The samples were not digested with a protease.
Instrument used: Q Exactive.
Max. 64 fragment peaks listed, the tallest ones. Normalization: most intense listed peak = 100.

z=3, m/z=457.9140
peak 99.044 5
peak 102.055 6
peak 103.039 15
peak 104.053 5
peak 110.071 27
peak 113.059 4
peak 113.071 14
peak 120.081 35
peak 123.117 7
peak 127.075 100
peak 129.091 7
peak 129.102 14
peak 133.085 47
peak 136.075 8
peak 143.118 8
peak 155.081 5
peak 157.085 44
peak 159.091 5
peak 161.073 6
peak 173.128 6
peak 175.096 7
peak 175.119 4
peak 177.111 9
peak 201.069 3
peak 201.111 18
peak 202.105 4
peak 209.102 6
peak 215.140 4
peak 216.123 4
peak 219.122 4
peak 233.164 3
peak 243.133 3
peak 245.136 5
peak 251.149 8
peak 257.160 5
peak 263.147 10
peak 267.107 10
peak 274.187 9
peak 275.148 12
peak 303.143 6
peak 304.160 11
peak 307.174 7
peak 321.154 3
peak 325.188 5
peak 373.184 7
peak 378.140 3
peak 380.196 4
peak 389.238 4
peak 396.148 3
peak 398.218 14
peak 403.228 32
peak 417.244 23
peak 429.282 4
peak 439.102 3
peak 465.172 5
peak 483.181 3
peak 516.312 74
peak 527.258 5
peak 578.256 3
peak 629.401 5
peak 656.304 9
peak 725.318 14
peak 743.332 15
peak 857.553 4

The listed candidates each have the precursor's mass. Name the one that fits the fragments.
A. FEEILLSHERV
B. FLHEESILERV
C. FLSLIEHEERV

B, sequence FLHEESILERV.

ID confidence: firm, 99%
Fragment assignments: 274.187 y2 +RV | 403.228 y3 +E | 516.312 y4 +L | 629.401 y5 +I | 398.218 b3 +FLH | 527.258 b4 +E | 656.304 b5 +E | 743.332 b6 +S | 257.160 y2-17 | 725.318 b6-18 | 233.164 a2 | 378.140 int. HEE-18 | 396.148 int. HEE | 483.181 int. HEES | 102.055 Imm-E | 110.071 Imm-H | 120.081 Imm-F